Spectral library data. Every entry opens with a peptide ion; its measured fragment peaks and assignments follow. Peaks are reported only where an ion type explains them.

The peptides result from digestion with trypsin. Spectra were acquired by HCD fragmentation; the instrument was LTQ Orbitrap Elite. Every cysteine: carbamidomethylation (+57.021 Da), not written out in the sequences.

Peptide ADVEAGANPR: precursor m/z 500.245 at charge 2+
159.075  7 <a2>; 175.118  7 <y1>
187.070  11 <b2>; 201.122  9 <int VE-CO>
229.117  16 <int VE>; 272.170  14 <y2>
286.137  9 <b3>; 415.183  9 <b4>
457.257  7 <y4>; 514.274  64 <y5>
585.308  100 <y6>; 696.342  9 <y7-H2O>
714.352  79 <y7>; 813.420  12 <y8>
Estimated probability: 99%

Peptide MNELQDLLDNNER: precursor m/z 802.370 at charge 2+
175.118  12 <y1>; 216.098  5 <int NE-CO>
226.081  4 <int NE-H2O>; 229.063  10 <b2-NH3>
242.148  5 <int LQ>; 244.092  27 <int NE>
246.090  47 <b2>; 304.160  5 <y2>
342.204  6 <int DLL>; 347.137  6 <a3>
357.175  20 <int NEL>; 358.105  12 <b3-NH3>
375.132  81 <b3>; 418.203  7 <y3>
471.190  9 <b4-NH3>; 488.217  16 <b4>
532.244  33 <y4>; 549.759  3 <y9-H2O++>
616.274  4 <b5>; 647.272  47 <y5>
714.272  5 <b6-NH3>; 731.303  7 <b6>
760.357  71 <y6>; 844.384  3 <b7>
873.440  57 <y7>; 988.466  100 <y8>
1098.512  13 <y9-H2O>; 1099.501  33 <y9-NH3>
1116.527  100 <y9>; 1211.606  4 <y10-H2O>
1212.588  4 <y10-NH3>; 1229.606  54 <y10>
1340.642  5 <y11-H2O>; 1341.647  6 <y11-H2O M+1>
1358.655  24 <y11>; 1472.696  4 <y12>
Estimated probability: 99%

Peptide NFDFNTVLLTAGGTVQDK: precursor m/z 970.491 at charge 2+
120.081  14 <imm. F>; 216.096  5 <int NT>
234.123  34 <a2>; 245.092  11 <b2-NH3>
262.116  46 <b2>; 263.100  4 <int FD>
297.154  5 <int NTV-H2O>; 315.165  3 <int NTV>
345.154  5 <int FNT-H2O>; 359.133  7 <b3-H2O>
360.117  6 <b3-NH3>; 363.164  4 <int FNT>
372.185  11 <y3-H2O>; 373.169  10 <y3-NH3>
377.145  41 <b3>; 390.197  19 <y3>
478.192  4 <int DFNT>; 489.264  13 <y4>
496.217  5 <a4>; 524.213  9 <b4>
590.318  9 <y5>; 638.254  5 <b5>
647.333  15 <y6>; 704.363  47 <y7>
721.289  10 <b6-H2O>; 722.275  9 <b6-NH3>
739.299  11 <b6>; 775.393  41 <y8>
821.347  13 <b7-NH3>; 838.374  5 <b7>
858.424  4 <y9-H2O>; 876.440  87 <y9>
934.434  10 <b8-NH3>; 989.523  68 <y10>
1047.521  5 <b9-NH3>; 1084.601  6 <y11-H2O>
1102.607  100 <y11>; 1201.675  38 <y12>
1302.726  25 <y13>; 1398.759  5 <y14-H2O>
1399.739  8 <y14-NH3>; 1416.765  26 <y14>
1546.816  3 <y15-NH3>; 1563.841  12 <y15>
Estimated probability: 99%